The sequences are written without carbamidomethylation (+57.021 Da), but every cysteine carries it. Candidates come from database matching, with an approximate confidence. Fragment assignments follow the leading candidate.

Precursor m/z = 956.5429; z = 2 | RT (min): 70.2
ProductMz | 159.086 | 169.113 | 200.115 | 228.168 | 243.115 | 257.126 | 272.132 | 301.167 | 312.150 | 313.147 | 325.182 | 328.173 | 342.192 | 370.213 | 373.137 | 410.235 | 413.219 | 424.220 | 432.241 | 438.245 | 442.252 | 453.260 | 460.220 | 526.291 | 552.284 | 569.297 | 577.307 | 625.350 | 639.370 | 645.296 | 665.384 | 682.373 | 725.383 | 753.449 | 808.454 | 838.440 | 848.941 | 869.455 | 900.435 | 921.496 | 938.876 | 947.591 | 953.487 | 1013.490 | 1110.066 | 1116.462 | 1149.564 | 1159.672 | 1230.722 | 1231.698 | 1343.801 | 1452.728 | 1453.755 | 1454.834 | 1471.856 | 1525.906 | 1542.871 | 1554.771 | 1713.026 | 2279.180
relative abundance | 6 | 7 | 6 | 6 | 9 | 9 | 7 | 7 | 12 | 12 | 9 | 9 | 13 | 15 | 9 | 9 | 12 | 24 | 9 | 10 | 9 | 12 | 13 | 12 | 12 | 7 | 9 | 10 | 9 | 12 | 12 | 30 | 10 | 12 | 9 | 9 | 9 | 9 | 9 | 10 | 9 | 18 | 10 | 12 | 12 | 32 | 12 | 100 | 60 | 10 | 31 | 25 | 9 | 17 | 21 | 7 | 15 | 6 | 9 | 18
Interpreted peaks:
* 257.126 = b3
* 370.213 = b4
* 424.220 = b5-NH3
* 552.284 = b6-NH3
* 569.297 = b6
* 639.370 = int(PDLTLV)
* 947.591 = y8
* 1159.672 = y10
* 1230.722 = y11
* 1343.801 = y12
* 1454.834 = y13-NH3
* 1471.856 = y13
* 1542.871 = y14
* 1713.026 = y16
Candidate peptides:
* QAGLAQIAPDLTLVQFVK (high)
Bonds covered: 8 of 17 | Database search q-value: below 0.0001 | Protein's organism: Mus musculus

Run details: The origin of the sample is Mus musculus. The sample was digested using trypsin. Instrument: TripleTOF 5600.